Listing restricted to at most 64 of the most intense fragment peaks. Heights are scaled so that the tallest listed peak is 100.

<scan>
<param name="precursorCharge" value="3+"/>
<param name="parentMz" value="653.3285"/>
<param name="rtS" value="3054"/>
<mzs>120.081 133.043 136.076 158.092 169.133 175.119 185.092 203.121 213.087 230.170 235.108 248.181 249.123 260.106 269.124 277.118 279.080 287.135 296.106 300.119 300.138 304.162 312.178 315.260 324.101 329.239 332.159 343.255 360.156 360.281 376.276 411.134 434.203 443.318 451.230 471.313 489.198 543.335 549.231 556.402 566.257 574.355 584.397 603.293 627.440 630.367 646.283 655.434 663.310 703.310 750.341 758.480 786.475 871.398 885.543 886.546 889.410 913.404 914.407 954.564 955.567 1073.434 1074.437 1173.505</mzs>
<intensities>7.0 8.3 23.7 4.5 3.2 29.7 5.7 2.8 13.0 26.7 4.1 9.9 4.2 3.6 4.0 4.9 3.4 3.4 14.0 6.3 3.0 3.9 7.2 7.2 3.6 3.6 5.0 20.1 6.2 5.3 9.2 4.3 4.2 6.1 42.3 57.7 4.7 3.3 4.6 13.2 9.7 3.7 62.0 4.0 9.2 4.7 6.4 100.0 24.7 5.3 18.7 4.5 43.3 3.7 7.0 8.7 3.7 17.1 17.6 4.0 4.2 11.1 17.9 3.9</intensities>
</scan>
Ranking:
- (+229.16)-LQLAMVC(+57.02)YSPDFER (confidence 99%)
PTMs: a TMT 6/10/11-plex tag on the N-terminus and carbamidomethylation on C7; Error: -0.2 ppm; Matched intensity: 85%; Backbone bonds with an ion: 13 of 13; Neutral mass: 1956.964 Da
Explained peaks: 120.081 -> Imm-F | 133.043 -> Imm-C(cam) | 136.076 -> Imm-Y | 158.092 -> y1-NH3 | 175.119 -> y1 | 185.092 -> internal-SP | 213.087 -> internal-PD | 230.170 -> whole tag | 249.123 -> internal-FE-CO | 260.106 -> internal-VC(+57.02) | 277.118 -> internal-FE | 287.135 -> y2-NH3 | 296.106 -> internal-C(+57.02)Y-CO | 300.119 -> internal-SPD | 304.162 -> y2 | 315.260 -> a1 | 324.101 -> internal-C(+57.02)Y | 332.159 -> y5 2+ | 343.255 -> b1 | 360.156 -> internal-PDF | 411.134 -> internal-C(+57.02)YS | 434.203 -> y3-NH3 | 443.318 -> a2 | 451.230 -> y3 | 471.313 -> b2 | 489.198 -> internal-PDFE | 549.231 -> y4-NH3 | 556.402 -> a3 | 566.257 -> y4 | 584.397 -> b3 | 627.440 -> a4 | 646.283 -> y5-NH3 | 655.434 -> b4 | 663.310 -> y5 | 750.341 -> y6 | 758.480 -> a5 | 786.475 -> b5 | 885.543 -> b6 | 913.404 -> y7 | 914.407 -> y7 isotope | 1073.434 -> y8

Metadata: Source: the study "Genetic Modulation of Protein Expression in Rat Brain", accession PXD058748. The sample derives from Rattus norvegicus. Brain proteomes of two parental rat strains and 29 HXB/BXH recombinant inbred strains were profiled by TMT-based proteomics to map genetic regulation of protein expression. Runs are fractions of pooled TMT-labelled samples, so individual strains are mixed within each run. Conditions of this sample: material: whole brain. Digestion: trypsin. Precursors were fragmented using HCD; instrument: Orbitrap Fusion.